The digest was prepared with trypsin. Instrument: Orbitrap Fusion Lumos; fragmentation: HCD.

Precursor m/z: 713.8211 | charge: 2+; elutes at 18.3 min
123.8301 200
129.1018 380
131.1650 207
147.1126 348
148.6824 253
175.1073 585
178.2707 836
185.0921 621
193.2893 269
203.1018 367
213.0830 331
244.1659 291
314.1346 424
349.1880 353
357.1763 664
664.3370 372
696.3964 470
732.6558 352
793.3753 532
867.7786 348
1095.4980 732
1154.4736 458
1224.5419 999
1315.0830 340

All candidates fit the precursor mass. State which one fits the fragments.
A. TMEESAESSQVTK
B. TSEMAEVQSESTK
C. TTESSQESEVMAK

C. The counts of b and y ions that match are 1 for A, 1 for B and 7 for C.

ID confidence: firm, 99%
Assigned peaks: 129.1018 (y1-H2O+), 147.1126 (y1+), 175.1073 (a2+), 185.0921 (b2-H2O+), 203.1018 (b2+), 314.1346 (b3-H2O+), 349.1880 (y3+), 664.3370 (y6+), 793.3753 (y7+), 1095.4980 (y10+), 1224.5419 (y11+)